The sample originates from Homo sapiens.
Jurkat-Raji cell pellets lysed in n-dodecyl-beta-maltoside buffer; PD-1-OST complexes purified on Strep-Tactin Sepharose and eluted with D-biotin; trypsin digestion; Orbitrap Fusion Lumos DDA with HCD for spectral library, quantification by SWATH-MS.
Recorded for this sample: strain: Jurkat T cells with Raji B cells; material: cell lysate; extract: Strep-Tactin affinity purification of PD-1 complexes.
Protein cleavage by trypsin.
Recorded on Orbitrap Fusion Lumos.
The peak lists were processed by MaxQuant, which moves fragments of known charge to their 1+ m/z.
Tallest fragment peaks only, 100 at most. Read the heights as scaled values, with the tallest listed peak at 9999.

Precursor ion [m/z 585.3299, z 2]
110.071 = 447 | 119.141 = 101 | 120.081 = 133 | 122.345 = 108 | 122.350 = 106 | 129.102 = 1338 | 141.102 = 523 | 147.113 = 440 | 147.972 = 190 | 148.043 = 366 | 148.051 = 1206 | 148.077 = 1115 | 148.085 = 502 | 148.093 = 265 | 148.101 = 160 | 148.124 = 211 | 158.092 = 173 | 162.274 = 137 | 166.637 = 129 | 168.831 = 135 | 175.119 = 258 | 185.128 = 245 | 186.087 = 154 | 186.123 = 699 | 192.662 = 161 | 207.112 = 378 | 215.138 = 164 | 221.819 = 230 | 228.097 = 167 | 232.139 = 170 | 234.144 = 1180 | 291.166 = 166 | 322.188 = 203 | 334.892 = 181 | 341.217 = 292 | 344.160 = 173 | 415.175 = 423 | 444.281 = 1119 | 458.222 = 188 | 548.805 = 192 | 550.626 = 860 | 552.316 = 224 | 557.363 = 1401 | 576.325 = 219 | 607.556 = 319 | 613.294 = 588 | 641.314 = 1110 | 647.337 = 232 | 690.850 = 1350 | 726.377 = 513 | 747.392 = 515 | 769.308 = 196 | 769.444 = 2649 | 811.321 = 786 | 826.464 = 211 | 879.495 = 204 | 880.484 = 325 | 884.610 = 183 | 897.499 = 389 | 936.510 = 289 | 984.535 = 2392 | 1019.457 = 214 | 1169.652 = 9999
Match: K(cam)SQPDLPISK (leaning, 70%) / (cam)-KSQPDLPISK (doubtful, 20%)
Same sequence; the site is what is uncertain.
Protein match: Lymphocyte-specific protein 1 (LSP1, P33241); Protein positions: 217-226; Neutral mass: 1168.645 Da
Interpreted peaks, taking the likeliest candidate: 1169.652 precursor, 769.444 y7, 984.535 y9, 557.363 y5, 129.102 y1-18, 234.144 y2, 444.281 y4, 613.294 b5, 726.377 b6, 147.113 y1, 897.499 y8, 936.510 b8, 576.325 precursor-18(2+), 879.495 y8-18